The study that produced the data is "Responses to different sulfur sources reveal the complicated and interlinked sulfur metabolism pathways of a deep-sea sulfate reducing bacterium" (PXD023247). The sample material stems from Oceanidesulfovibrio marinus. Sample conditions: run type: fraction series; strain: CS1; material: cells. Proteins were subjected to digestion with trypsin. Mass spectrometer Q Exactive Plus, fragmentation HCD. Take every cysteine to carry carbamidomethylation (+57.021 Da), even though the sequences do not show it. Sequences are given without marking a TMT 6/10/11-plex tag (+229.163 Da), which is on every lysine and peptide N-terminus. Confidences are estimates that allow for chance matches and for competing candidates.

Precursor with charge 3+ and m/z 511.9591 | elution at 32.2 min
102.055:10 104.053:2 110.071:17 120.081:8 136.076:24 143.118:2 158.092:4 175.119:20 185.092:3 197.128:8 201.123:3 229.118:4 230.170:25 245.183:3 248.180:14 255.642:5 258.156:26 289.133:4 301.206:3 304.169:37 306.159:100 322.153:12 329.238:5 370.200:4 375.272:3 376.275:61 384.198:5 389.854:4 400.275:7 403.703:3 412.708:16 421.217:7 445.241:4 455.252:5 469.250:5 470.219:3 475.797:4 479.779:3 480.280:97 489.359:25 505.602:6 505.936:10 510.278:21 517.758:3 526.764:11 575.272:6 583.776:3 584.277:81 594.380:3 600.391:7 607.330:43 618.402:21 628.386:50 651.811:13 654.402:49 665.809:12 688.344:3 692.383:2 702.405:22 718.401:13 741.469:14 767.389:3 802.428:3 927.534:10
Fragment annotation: 175.119 -> y1+ +R, 510.278 -> y4+ +PTH, 255.642 -> y4++, 607.330 -> y5+ +P, 304.169 -> y5++, 329.238 -> b1+ +V, 400.275 -> b2+ +A, 628.386 -> b4+ +LD, 741.469 -> b5+ +L, 927.534 -> b7+ +AD, 158.092 -> y1-NH3+, 600.391 -> a4+, 110.071 -> immonium H, 230.170 -> cleaved tag
Best candidate: VALDLADPPTHR
Probability: 99%
Mods: only the fixed ones
Calculated mass: 1532.8514 Da
Explained intensity: 26%
Bond coverage: 7 of 11
Measured neutral mass: 1532.855 Da